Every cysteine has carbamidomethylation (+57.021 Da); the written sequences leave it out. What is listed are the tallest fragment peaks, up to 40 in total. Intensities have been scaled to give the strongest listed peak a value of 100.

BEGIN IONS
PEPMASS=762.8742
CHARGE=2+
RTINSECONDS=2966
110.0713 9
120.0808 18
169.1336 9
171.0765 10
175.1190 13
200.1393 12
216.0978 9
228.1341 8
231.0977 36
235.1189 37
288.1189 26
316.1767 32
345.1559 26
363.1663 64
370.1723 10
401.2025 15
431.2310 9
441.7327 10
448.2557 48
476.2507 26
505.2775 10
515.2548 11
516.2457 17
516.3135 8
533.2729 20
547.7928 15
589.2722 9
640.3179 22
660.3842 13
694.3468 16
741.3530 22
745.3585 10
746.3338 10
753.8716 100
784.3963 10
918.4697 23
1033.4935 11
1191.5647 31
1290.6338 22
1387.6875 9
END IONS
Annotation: {"precursor-H2O^2": 753.8716, "b2": 235.1189, "b3-H2O": 316.1767, "y10": 1191.5647, "y7": 918.4697, "y11": 1290.6338, "Imm-F": 120.0808, "y12^2": 694.3468, "y1": 175.1190, "y5": 660.3842, "y8": 1033.4935, "b6-H2O": 589.2722, "Imm-H": 110.0713, "y12": 1387.6875}
Interpretation: HPVGTDEEPLQFR
Certainty: 99%
Calculated mass: 1523.7369 Da
Explained intensity: 42%
Backbone bonds with an ion: 7 of 12
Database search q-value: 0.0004
Source protein: Fibronectin (FN1, P02751)
Species: Homo sapiens
Cleavage: one end was not made by the enzyme
Residues the ladder does not order: G4-T5, P9-F12

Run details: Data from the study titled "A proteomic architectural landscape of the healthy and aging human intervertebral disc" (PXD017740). The sample analysed here came from Homo sapiens. Conditions of this sample: material: intervertebral disc; extract: 4M guanidine hydrochloride extract, tryptic peptides; fraction: high pH reversed-phase fraction 2. The enzyme used for digestion was trypsin. Fragmentation by HCD; spectra measured on Orbitrap Fusion Lumos.